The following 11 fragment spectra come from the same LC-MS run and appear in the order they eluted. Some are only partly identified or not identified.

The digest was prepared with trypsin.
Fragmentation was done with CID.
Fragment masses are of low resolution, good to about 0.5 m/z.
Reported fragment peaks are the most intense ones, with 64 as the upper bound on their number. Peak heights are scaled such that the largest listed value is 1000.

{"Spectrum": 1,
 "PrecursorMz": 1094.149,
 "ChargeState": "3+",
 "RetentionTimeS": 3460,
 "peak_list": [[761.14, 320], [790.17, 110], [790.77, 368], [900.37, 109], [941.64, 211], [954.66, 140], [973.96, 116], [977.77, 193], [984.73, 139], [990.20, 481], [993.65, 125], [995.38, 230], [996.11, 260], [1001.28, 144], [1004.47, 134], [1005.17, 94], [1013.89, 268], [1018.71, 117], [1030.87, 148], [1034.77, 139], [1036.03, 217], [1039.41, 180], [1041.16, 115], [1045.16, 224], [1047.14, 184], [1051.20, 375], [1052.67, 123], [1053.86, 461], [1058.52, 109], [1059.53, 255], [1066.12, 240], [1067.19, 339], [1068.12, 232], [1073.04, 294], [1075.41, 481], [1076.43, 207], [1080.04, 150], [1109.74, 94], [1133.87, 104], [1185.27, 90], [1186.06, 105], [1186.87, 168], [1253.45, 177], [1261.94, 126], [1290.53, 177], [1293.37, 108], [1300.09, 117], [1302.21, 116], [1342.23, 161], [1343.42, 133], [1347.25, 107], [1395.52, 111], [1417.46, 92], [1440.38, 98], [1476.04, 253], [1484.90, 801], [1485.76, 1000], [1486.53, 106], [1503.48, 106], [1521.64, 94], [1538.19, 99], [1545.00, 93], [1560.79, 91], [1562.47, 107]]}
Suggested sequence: QLAPGMVQQMQSVC[+57.0215]SDC[+57.0215]N[+0.9840]GEGEVINEKDR
Est. probability: 45%
Alternatives: none of these, probability 55%
Assigned peaks: 1059.53: y9, 761.14: y13++, 1342.23: y23++, 1484.90: y26++, 990.20: y26+++, 1018.71: b18++, 1047.14: b19++

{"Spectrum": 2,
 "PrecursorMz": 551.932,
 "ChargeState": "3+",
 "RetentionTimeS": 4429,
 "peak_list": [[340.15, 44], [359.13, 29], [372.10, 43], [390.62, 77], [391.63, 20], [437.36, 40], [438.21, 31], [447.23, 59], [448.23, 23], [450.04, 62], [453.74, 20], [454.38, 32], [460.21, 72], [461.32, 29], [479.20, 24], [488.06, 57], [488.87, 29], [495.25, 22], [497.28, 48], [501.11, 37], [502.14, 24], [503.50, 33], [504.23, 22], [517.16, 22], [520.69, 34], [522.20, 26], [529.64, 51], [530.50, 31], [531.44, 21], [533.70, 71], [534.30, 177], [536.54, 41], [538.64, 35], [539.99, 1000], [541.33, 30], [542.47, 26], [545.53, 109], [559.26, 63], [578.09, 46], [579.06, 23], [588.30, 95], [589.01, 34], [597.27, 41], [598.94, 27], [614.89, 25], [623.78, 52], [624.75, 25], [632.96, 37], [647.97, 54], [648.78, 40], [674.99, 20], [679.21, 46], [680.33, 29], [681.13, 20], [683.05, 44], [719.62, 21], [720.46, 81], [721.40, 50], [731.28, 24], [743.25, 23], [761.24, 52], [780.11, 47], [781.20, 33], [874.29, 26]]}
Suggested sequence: Q[+0.9840]FLEELLTTQC[+57.0215]DR
Est. probability: 95%
Chemical formula: C70H112N18O26S
Share of listed intensity explained: 8%
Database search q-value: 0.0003
Assigned peaks: 450.04: y3, 578.09: y4, 679.21: y5, 780.11: y6, 761.24: b6, 874.29: b7, 579.06: y4 iso1

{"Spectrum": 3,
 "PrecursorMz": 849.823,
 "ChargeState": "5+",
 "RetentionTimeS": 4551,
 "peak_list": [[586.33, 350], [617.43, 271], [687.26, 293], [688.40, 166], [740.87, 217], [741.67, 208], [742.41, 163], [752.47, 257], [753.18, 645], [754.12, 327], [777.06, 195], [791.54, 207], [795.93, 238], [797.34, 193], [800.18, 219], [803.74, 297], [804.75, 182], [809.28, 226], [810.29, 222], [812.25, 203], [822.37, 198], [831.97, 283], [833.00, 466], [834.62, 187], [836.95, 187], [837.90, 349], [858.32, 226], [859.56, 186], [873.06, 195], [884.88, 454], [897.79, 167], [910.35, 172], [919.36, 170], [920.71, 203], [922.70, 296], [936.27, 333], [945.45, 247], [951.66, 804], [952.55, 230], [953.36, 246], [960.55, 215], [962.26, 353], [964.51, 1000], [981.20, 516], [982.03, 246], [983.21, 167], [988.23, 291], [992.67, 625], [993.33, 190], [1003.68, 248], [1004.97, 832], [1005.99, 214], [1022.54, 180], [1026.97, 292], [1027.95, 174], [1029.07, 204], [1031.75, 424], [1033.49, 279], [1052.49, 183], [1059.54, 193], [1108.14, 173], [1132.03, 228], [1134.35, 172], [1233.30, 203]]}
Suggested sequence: MFIIDKVDGDVC[+57.0215]SLNEFSITGSTYAPEGEVLKN[+0.9840]DKPVR
Est. probability: 70%
Alternatives: none of these, probability 30%
Assigned peaks: 981.20: y18++, 1031.75: y19++, 884.88: y24+++, 951.66: y26+++, 1004.97: y27+++, 962.26: b8, 617.43: b11++, 740.87: b13++, 797.34: b14++, 992.67: b17++

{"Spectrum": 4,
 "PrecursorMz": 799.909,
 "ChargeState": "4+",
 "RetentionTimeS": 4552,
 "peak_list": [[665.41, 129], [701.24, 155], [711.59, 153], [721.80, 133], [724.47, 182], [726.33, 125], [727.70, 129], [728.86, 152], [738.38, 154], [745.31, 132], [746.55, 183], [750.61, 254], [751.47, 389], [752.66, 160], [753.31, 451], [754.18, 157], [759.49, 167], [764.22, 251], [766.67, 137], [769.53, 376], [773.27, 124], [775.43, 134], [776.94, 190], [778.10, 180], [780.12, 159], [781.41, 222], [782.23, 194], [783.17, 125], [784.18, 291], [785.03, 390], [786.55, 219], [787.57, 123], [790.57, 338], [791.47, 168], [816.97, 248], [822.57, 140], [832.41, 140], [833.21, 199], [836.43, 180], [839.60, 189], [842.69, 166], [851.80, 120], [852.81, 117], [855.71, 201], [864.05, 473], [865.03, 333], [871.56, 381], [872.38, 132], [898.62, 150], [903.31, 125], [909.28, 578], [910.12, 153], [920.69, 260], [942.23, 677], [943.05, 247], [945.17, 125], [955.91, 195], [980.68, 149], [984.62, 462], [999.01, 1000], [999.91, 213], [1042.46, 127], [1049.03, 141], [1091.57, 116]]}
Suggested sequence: KASWTWGPEGQGAILLVNC[+57.0215]DRDTPWLPK isolated at M+1
Est. probability: 65%
Alternatives: none of these, probability 35%
Assigned peaks: 864.05: y14++, 920.69: y15++, 984.62: y17++

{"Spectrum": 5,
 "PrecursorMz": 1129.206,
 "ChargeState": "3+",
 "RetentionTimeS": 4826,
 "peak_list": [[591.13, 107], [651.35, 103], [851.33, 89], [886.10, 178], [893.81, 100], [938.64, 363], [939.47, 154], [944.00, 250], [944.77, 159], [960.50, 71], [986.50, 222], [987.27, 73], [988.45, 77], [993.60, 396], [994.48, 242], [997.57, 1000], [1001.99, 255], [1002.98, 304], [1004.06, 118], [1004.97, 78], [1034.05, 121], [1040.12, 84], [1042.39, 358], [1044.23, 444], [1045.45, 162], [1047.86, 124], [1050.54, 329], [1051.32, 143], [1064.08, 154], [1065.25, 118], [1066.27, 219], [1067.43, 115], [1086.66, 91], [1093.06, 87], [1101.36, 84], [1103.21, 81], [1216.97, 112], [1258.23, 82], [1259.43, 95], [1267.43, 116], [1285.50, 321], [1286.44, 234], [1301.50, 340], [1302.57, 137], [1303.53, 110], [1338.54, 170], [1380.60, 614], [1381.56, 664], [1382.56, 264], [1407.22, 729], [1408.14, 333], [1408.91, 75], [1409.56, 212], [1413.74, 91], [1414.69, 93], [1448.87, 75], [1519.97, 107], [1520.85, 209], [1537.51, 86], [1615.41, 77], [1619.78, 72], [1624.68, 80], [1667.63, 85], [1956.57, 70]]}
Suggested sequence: FILDGWHEM[+15.9949]EPENPLFQPSPSMNNLVAQK isolated at M+1
Est. probability: 65%
Alternatives: none of these, probability 35%
Assigned peaks: 1101.36: y10, 1285.50: y12, 1413.74: y13, 886.10: y16++, 1448.87: y25++, 1042.39: y27+++, 1050.54: b17++, 851.33: b7-H2O, 986.50: b16++ or y9-H2O, 1286.44: y12 iso1

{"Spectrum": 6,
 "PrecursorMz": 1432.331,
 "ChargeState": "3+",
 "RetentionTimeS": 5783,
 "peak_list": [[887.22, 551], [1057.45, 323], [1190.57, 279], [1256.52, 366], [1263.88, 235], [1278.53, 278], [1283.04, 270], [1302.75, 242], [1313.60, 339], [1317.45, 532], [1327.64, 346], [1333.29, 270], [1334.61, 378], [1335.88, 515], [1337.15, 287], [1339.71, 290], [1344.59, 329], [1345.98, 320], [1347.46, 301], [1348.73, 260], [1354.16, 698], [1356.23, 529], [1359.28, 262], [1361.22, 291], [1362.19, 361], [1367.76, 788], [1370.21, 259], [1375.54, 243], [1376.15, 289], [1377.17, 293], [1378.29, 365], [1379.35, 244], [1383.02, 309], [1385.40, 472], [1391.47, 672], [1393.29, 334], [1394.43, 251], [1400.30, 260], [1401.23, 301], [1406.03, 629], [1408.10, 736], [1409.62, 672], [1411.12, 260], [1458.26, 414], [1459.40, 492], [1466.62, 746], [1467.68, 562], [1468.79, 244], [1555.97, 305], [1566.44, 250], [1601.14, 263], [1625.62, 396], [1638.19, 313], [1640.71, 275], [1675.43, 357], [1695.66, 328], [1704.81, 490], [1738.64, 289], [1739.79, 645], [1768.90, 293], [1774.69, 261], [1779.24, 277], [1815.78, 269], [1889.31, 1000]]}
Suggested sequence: EMQENDASMQN[+0.9840]VVFDYLHATAFQGTPLAQAVEGPSENVR
Est. probability: 40%
Alternatives: EMQEN[+0.9840]DASMQNVVFDYLHATAFQGTPLAQAVEGPSENVR, probability 15%; EMQENDASMQNVVFDYLHATAFQGTPLAQAVEGPSENVR isolated at M+1, probability 10%; EMQENDASMQ[+0.9840]NVVFDYLHATAFQGTPLAQAVEGPSENVR, probability 10%; none of these, probability 25%
Assigned peaks (top candidate): 887.22: y8, 1057.45: y10, 1256.52: y12, 1466.62: y14, 1278.53: y24++, 1409.62: y26++, 1459.40: y27++, 1566.44: y29++, 1695.66: y31++, 1774.69: y33++, 1889.31: y35++, 1378.29: b12, 1555.97: b28++, 1704.81: b31++, 1335.88: b23++ or y25++, 1739.79: y32++ or b15, 1379.35: b12 iso1, 1467.68: y14 iso1

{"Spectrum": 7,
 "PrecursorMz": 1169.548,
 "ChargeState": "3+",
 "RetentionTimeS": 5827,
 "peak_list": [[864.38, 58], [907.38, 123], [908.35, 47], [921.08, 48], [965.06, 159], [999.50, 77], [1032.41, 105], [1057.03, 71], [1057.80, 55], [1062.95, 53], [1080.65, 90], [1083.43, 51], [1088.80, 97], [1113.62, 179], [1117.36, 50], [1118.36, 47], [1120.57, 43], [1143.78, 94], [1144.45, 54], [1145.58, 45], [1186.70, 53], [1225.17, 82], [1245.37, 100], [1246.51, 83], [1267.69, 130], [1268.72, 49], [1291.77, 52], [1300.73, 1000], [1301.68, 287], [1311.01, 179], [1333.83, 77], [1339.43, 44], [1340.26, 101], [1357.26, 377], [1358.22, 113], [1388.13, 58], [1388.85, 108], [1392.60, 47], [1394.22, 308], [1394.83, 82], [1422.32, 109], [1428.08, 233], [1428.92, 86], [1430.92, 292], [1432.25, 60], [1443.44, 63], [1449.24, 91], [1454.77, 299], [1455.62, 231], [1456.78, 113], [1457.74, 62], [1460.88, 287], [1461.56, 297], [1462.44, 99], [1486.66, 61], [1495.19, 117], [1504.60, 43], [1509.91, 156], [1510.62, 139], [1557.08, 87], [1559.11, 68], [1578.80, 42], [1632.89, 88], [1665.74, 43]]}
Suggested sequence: IEFEQFLPMMQAISNNKDQ[+0.9840]GGYEDFVEGLR
Est. probability: 40%
Alternatives: IEFEQFLPMMQAISNN[+0.9840]KDQGGYEDFVEGLR, probability 30%; IEFEQFLPMMQAISN[+0.9840]NKDQGGYEDFVEGLR, probability 10%; none of these, probability 20%
Positional isomers that this scan does not fully resolve.
Assigned peaks (top candidate): 864.38: y15++, 965.06: y17++, 1057.03: y19++, 1186.70: y21++, 1300.73: y23++, 1357.26: y24++, 1430.92: y25++, 1495.19: y26++, 1632.89: y28++, 907.38: b7, 1578.80: b13, 1665.74: b14, 1394.22: b24++, 908.35: b7 iso1

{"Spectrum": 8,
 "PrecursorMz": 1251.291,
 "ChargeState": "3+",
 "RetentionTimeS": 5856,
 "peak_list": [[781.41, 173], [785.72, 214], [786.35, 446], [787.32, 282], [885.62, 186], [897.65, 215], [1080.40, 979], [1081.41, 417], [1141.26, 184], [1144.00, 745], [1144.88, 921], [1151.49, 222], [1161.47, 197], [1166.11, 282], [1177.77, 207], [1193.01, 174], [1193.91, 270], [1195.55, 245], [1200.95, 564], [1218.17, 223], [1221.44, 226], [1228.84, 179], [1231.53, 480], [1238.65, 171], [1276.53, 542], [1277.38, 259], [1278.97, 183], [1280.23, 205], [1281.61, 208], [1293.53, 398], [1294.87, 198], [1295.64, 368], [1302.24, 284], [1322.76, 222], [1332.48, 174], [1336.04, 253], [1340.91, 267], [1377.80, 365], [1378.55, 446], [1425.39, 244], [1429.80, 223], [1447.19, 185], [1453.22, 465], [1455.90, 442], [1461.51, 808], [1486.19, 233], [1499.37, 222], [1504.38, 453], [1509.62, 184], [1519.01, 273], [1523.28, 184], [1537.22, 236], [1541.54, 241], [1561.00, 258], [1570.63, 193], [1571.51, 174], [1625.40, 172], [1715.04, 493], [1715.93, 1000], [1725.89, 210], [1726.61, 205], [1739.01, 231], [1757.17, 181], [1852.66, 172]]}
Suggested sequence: FC[+57.0215]SGDLGPESILPDTQLLDPMLAEAPTTPLAQAPGK isolated at M+1
Est. probability: 55%
Alternatives: none of these, probability 45%
Assigned peaks: 781.41: y8, 1080.40: y11, 1151.49: y12, 1294.87: y25++, 1276.53: b12, 1144.00: b21++, 1200.95: b22++, 1336.04: b25++, 1486.19: b28++, 1725.89: b33++, 1081.41: y11 iso1, 1277.38: b12 iso1

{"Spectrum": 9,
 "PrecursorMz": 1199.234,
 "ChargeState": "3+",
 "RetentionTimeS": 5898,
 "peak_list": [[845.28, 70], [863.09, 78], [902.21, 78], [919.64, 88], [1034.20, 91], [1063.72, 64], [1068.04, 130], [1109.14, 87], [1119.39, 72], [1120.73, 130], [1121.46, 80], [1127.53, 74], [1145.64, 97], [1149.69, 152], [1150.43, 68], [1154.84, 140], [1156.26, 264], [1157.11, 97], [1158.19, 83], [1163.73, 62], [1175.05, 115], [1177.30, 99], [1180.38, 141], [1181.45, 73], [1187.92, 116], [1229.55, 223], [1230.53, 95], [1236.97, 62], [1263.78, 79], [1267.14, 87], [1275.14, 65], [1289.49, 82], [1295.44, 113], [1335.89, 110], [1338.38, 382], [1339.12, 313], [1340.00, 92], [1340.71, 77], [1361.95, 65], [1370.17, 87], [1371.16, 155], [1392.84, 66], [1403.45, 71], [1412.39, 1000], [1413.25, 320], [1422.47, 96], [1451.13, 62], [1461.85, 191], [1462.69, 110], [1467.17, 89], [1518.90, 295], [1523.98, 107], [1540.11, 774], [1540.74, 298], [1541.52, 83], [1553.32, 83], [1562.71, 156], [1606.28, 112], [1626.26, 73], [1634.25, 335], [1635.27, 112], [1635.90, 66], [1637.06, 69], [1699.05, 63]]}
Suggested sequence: AGAEGSSNVFSMFDQ[+0.9840]TQIQEFKEAFTVIDQNR
Est. probability: 45%
Alternatives: AGAEGSSNVFSMFDQTQ[+0.9840]IQEFKEAFTVIDQNR, probability 30%; AGAEGSSNVFSMFDQTQIQ[+0.9840]EFKEAFTVIDQNR, probability 10%; none of these, probability 15%
Positional isomers that this scan does not fully resolve.
Assigned peaks (top candidate): 845.28: y7, 1063.72: y9, 863.09: y14++, 919.64: y15++, 1034.20: y17++, 1156.26: y19++, 1229.55: y20++, 1295.44: y21++, 1338.38: y22++, 1412.39: y23++, 1461.85: y24++, 1518.90: y25++, 1562.71: y26++, 1634.25: y28++, 1699.05: y29++, 1267.14: b23++, 1121.46: b12-NH3, 1467.17: b27-H2O++

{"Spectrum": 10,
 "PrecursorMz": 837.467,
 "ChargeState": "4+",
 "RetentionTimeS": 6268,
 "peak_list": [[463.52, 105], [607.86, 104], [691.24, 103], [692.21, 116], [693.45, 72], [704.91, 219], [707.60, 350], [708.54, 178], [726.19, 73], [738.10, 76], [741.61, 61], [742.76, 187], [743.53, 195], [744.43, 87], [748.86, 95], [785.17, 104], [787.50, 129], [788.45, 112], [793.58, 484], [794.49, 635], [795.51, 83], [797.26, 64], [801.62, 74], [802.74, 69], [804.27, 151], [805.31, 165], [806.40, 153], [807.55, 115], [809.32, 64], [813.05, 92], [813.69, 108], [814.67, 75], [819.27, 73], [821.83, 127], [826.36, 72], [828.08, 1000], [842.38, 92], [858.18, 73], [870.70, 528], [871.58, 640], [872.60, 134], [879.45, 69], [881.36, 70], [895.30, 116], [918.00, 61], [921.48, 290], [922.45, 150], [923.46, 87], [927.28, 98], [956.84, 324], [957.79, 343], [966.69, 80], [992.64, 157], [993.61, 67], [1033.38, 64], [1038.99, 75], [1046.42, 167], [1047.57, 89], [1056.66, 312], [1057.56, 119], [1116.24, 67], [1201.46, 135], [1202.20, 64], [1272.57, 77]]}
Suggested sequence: none found

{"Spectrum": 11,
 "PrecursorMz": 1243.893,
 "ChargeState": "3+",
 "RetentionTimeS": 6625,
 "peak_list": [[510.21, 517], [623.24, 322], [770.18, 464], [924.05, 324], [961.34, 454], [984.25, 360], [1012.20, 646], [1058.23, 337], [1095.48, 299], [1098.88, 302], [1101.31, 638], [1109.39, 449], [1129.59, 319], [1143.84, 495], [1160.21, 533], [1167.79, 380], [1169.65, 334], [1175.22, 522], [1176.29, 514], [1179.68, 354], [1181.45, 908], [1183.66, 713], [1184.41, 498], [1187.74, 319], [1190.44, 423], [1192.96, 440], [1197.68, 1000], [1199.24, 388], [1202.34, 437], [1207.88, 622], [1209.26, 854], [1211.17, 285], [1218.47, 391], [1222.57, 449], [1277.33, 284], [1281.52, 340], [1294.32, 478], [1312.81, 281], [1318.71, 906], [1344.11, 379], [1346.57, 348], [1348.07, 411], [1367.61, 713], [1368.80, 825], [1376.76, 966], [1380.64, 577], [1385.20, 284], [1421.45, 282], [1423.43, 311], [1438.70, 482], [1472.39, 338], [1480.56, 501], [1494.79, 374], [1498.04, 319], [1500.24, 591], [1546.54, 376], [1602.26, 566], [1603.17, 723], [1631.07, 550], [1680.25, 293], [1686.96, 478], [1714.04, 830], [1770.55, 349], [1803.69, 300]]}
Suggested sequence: FMLN[+0.9840]GALTIGTMDGANVEM[+15.9949]AEEAGEENFFIFGMR
Est. probability: 20%
Alternatives: FM[+15.9949]LN[+0.9840]GALTIGTMDGANVEMAEEAGEENFFIFGMR, probability 20%; FMLNGALTIGTMDGAN[+0.9840]VEM[+15.9949]AEEAGEENFFIFGMR, probability 15%; FMLN[+0.9840]GALTIGTM[+15.9949]DGANVEMAEEAGEENFFIFGMR, probability 5%; none of these, probability 40%
Positional isomers that this scan does not fully resolve.
Assigned peaks (top candidate): 510.21: y4, 623.24: y5, 770.18: y6, 1346.57: y11, 1546.54: y13, 1012.20: y17++, 1494.79: b15, 1192.96: b23++, 1480.56: b28++